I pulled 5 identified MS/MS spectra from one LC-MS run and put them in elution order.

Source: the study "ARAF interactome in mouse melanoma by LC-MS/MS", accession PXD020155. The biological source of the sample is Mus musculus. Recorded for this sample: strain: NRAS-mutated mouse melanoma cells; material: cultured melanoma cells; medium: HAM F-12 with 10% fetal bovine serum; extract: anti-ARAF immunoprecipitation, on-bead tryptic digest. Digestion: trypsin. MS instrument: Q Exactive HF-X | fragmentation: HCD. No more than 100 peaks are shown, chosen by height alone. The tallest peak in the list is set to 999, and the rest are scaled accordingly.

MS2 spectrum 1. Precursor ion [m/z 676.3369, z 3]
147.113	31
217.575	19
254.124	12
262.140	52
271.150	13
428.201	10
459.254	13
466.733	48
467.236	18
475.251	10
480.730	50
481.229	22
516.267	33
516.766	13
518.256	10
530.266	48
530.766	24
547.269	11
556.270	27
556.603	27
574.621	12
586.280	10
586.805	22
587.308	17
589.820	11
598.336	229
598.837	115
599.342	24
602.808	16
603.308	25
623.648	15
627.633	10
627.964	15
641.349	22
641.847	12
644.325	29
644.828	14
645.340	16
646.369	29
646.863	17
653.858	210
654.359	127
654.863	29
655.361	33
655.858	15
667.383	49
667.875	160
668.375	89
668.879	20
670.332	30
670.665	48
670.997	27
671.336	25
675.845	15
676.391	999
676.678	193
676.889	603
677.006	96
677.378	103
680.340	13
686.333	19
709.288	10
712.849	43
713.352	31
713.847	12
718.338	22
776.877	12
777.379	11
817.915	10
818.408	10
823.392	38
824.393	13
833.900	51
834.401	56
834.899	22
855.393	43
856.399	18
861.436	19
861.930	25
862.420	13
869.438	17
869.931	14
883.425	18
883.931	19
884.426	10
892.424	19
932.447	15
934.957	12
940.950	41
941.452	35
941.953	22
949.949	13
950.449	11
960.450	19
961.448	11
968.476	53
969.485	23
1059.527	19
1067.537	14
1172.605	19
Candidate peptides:
1. GTFSHRHHVLHDQNVDK 0.99
Precursor error: +0.4 ppm | Stretches of unproven order: G1-T2, H5-R6
Marked peaks:
147.11	y1+
262.14	y2+
428.20	y7++
475.25	y4+
480.73	b8++
481.23	b8++ iso1
518.26	internal SHRH
530.27	b9++
530.77	b9++ iso1
574.62	y14+++
586.28	y5-NH3+
586.81	b10++
587.31	b10++ iso1
602.81	y10++
603.31	y5+
623.65	y15+++
670.33	prec-H2O+++
670.67	prec-NH3+++
671.00	prec-NH3+++ iso1
671.34	prec-NH3+++ iso2
686.33	b6+
712.85	b12++
713.35	b12++ iso1
718.34	y6+
776.88	b13++
777.38	b13++ iso1
817.92	y13++
823.39	b7+
824.39	b7+ iso1
833.90	b14++
834.40	b14++ iso1
834.90	b14++ iso2
855.39	y7+
856.40	y7+ iso1
861.44	y14++
861.93	y14++ iso1
883.43	b15++
883.93	b15++ iso1
884.43	b15++ iso2
934.96	y15++
940.95	b16++
941.45	b16++ iso1
941.95	b16++ iso2
960.45	b8+
961.45	b8+ iso1
968.48	y8+
969.49	y8+ iso1
1059.53	b9+
1067.54	y9+
1172.61	b10+

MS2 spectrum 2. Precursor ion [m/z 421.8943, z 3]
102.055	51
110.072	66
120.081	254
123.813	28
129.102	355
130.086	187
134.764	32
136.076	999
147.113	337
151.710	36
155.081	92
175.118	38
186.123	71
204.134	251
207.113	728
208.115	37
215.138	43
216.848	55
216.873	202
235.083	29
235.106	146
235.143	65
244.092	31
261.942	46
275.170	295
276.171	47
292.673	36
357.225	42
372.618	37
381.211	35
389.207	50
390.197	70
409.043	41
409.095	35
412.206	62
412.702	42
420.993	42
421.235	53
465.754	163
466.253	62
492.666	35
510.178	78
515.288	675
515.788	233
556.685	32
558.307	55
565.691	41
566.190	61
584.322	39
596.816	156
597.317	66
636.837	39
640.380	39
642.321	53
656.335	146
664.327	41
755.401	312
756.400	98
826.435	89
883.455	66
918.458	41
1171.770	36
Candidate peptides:
1. AYVTRSPVDAGK 0.99
Precursor error: -0.7 ppm | Stretches of unproven order: T4-V8
Marked peaks:
129.10	y1-H2O+
130.09	y1-NH3+
136.08	Y immonium
147.11	y1+
186.12	y2-H2O+
204.13	y2+
207.11	a2+
208.12	a2+ iso1
235.11	b2+
244.09	internal DAG
275.17	y3+
276.17	y3+ iso1
357.23	internal VTR
390.20	y4+
465.75	y9++
466.25	y9++ iso1
515.29	y10++
515.79	y10++ iso1
596.82	y11++
597.32	y11++ iso1

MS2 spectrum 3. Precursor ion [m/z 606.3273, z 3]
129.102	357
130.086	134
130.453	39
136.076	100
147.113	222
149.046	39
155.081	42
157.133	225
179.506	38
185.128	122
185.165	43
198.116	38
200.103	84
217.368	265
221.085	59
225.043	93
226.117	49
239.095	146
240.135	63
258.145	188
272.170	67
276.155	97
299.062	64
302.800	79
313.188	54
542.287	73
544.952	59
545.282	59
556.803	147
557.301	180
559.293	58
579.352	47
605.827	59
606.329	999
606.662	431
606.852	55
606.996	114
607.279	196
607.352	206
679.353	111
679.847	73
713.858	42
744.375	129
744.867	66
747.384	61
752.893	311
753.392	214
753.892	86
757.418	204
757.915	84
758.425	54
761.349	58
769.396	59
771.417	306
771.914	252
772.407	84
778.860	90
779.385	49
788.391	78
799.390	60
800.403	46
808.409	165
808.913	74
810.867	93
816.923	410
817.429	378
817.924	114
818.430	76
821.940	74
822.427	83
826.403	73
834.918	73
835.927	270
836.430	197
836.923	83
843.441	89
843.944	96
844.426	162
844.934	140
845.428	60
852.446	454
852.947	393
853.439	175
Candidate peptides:
1. LAQFIGNRRELNEEK 0.90
Precursor error: +0.5 ppm | Stretches of unproven order: I5-E13
Marked peaks:
129.10	y1-H2O+
130.09	y1-NH3+
147.11	y1+
157.13	a2+
185.13	b2+
200.10	internal AQ
258.15	y2-H2O+
276.16	y2+
313.19	b3+
544.95	y13+++
545.28	y13+++ iso1
606.33	prec+++
606.66	prec+++ iso1
607.00	prec+++ iso2
679.35	y11++
744.38	y12-NH3++
752.89	y12++
753.39	y12++ iso1
753.89	y12++ iso2
771.42	b13++
771.91	b13++ iso1
808.41	y13-NH3++
808.91	y13-NH3++ iso1
816.92	y13++
817.43	y13++ iso1
817.92	y13++ iso2
818.43	y13++ iso3
835.93	b14++
836.43	b14++ iso1
843.44	y14-H2O++
843.94	y14-H2O++ iso1
852.45	y14++
852.95	y14++ iso1

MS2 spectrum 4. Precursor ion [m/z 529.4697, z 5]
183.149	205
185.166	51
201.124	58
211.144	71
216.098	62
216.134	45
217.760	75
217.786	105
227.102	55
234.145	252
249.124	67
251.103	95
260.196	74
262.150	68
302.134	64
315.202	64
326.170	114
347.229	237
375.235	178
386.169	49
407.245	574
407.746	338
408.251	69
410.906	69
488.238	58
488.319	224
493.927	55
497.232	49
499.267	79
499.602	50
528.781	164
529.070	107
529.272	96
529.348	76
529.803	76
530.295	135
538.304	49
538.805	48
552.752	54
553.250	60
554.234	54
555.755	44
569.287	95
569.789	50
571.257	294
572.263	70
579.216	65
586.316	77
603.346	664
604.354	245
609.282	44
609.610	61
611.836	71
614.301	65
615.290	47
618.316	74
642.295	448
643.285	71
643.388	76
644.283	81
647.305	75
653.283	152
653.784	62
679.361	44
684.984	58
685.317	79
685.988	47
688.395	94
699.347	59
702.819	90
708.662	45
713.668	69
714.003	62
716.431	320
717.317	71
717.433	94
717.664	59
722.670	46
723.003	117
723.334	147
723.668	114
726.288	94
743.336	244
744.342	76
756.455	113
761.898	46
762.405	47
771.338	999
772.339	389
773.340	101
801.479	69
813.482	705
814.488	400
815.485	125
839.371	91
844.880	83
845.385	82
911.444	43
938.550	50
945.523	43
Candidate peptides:
1. QSDHQFLHQSNVFHHINNILSK 0.90
Precursor error: +0.7 ppm | Stretches of unproven order: Q1-S2, D3-H8, S10-V12, N17-I19, S21-K22
Marked peaks:
216.10	b2+
216.13	y2-H2O+
234.15	y2+
347.23	y3+
497.23	b8++
538.30	y9++
538.81	y9++ iso1
552.75	b9-NH3++
553.25	b9-NH3++ iso1
579.22	b5-NH3+
611.84	y10++
653.28	b11-NH3++
653.78	b11-NH3++ iso1
688.40	y6+
702.82	b12-NH3++
726.29	b6-NH3+
761.90	y13++
762.41	y13++ iso1
801.48	y7+
839.37	b7-NH3+
844.88	b14-NH3++
845.39	b14-NH3++ iso1
938.55	y8+
Likely also present: NGRGGEAEPLDLSLR [z=3] - y3+ 375.24, y4+ 488.32, b6+ 571.26, y5+ 603.35, b7+ 642.30, y6+ 716.43, b8+ 771.34, y7+ 813.48

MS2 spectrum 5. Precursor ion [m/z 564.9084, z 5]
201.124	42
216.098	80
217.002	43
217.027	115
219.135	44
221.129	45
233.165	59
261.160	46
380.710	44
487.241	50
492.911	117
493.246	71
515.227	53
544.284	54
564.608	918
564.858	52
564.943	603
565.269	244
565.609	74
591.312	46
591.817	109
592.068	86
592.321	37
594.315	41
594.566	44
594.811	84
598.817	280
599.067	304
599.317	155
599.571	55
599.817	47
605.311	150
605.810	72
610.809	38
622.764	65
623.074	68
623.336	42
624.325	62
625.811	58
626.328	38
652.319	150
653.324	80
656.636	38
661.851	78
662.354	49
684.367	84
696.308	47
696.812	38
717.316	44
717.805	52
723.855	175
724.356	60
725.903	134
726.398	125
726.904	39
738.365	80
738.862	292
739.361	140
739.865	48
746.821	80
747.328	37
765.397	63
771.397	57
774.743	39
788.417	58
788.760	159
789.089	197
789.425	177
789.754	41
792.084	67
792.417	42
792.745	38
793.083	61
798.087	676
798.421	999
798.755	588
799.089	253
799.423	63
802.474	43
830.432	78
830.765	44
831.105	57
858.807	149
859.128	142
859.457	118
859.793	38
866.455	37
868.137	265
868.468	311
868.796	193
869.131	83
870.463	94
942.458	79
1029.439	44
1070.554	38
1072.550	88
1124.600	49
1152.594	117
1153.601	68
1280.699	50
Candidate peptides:
1. SVSRNPFANVHLKPTVTNDRSAPLLS 0.90
Precursor error: +0.5 ppm | Stretches of unproven order: S1-N5, P6-F7, A8-N9, P14-A22, L25-S26
Marked peaks:
201.12	y2-H2O+
219.14	y2+
487.24	b9++
544.28	b5+
605.31	b11++
605.81	b11++ iso1
623.34	b6-H2O+
661.85	b12++
662.35	b12++ iso1
725.90	b13++
788.42	b7+
798.09	b22+++
798.42	b22+++ iso1
798.76	b22+++ iso2
799.09	b22+++ iso3
830.43	b23+++
830.77	b23+++ iso1
831.11	b23+++ iso2
868.14	b24+++
868.47	b24+++ iso1
868.80	b24+++ iso2
869.13	b24+++ iso3
1072.55	b10+
1152.59	b21-NH3++